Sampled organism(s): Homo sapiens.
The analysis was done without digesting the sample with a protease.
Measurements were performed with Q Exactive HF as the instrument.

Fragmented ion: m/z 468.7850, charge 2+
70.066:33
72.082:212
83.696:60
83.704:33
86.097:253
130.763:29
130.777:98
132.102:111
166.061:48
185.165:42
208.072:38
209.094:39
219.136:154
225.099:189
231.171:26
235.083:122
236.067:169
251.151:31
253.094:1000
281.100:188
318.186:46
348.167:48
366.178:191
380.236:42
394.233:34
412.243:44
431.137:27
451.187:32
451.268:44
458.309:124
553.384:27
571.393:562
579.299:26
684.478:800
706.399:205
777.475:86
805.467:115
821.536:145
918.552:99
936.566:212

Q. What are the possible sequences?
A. DHLLRAVL (99%)

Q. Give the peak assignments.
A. {"Imm-V": 72.08, "Imm-L/I": 86.10, "y1": 132.10, "a2": 225.10, "y2": 231.17, "b2-H2O": 235.08, "internal HL": 251.15, "b2": 253.09, "b5(2+)": 318.19, "b3-H2O": 348.17, "b3": 366.18, "b7-H2O(2+)": 394.23, "y4": 458.31, "y5": 571.39, "y6": 684.48, "b6": 706.40, "a7": 777.48, "b7": 805.47, "y7": 821.54, "precursor": 936.57}

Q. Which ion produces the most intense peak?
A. m/z 253.094 is identified as b2, representing the first 2 residues (DH), charge 1+.

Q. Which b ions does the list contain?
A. b2, b3, b5, b6 and b7.

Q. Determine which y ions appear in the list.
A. y1, y2, y4, y5, y6 and y7.